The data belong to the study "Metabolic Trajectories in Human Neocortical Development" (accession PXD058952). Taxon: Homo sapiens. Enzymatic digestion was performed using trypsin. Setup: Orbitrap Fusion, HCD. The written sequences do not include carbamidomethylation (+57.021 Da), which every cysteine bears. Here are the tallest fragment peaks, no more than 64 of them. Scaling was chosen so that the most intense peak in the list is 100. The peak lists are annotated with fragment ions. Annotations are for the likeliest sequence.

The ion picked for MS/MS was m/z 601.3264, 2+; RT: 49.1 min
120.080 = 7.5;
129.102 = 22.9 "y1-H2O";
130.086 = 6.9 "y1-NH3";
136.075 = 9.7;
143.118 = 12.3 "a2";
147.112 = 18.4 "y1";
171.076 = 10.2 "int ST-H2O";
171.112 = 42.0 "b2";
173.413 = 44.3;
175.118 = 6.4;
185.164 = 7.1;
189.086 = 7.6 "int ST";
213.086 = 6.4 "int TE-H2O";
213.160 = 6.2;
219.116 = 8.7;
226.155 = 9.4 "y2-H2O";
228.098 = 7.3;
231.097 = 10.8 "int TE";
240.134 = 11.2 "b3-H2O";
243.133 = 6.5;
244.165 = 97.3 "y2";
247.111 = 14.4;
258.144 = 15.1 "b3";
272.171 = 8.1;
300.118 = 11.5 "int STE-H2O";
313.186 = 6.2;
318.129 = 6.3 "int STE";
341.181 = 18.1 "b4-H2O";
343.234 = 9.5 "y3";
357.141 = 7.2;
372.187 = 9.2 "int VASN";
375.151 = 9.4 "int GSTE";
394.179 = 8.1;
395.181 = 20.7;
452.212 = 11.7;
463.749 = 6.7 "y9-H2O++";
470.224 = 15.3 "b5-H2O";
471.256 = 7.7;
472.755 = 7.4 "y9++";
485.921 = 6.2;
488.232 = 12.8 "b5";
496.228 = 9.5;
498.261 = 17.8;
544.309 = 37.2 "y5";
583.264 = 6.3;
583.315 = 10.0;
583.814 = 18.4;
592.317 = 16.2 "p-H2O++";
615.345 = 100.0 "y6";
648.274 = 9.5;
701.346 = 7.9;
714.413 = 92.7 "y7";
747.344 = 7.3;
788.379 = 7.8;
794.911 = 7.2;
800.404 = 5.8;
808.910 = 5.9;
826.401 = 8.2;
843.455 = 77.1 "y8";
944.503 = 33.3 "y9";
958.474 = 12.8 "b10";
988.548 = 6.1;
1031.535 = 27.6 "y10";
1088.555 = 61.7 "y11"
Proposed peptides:
1. LGSTEVASNVPK (prob. 99%)
PTMs: none | Calculated monoisotopic mass: 1200.6350 Da | Matched intensity: 72% | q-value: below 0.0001 | Species: Homo sapiens | Precursor neutral mass: 1200.638 Da | Residues the ladder does not order: S8-N9